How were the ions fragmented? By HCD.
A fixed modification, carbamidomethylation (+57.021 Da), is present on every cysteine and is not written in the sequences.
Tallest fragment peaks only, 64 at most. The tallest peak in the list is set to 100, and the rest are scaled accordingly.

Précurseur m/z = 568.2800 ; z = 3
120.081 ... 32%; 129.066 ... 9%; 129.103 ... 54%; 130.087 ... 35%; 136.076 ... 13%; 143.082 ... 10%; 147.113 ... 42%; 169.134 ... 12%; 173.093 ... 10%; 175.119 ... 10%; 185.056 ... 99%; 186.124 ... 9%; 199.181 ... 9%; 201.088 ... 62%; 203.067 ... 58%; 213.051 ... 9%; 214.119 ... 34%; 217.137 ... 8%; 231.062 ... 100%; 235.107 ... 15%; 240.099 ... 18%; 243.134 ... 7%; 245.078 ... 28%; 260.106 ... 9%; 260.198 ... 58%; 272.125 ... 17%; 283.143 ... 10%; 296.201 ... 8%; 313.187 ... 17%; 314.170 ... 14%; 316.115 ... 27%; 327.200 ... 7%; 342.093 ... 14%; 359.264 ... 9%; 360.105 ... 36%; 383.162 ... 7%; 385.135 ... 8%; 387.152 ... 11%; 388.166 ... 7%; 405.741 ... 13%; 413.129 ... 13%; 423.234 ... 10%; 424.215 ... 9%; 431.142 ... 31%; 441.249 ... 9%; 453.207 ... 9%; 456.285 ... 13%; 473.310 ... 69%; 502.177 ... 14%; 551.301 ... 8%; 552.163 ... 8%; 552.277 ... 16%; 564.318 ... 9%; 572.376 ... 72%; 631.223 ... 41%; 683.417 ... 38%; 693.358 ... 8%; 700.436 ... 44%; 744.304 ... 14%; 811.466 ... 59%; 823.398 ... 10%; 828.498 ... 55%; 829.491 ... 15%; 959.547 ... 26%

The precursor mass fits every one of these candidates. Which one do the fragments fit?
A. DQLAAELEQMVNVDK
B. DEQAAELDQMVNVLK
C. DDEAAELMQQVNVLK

Answer: C, DDEAAELMQQVNVLK.

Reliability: 90%
Interpreted peaks:
129.103 → y1-H2O
130.087 → y1-NH3
143.082 → AA internal
147.113 → y1
173.093 → EA-CO internal
186.124 → VN-CO internal
201.088 → EA internal
203.067 → a2
213.051 → b2-H2O
214.119 → VN internal
231.062 → b2
243.134 → EL internal
245.078 → DE internal
260.106 → MQ internal
260.198 → y2
272.125 → EAA internal
313.187 → VNV internal
314.170 → AEL internal
316.115 → DEA internal
342.093 → b3-H2O
359.264 → y3
360.105 → b3
387.152 → DEAA internal
388.166 → MQQ internal
413.129 → b4-H2O
431.142 → b4
441.249 → QVNV internal
456.285 → y4-NH3
473.310 → y4
502.177 → b5
572.376 → y5
631.223 → b6
683.417 → y6-NH3
700.436 → y6
744.304 → b7
811.466 → y7-NH3
828.498 → y7
959.547 → y8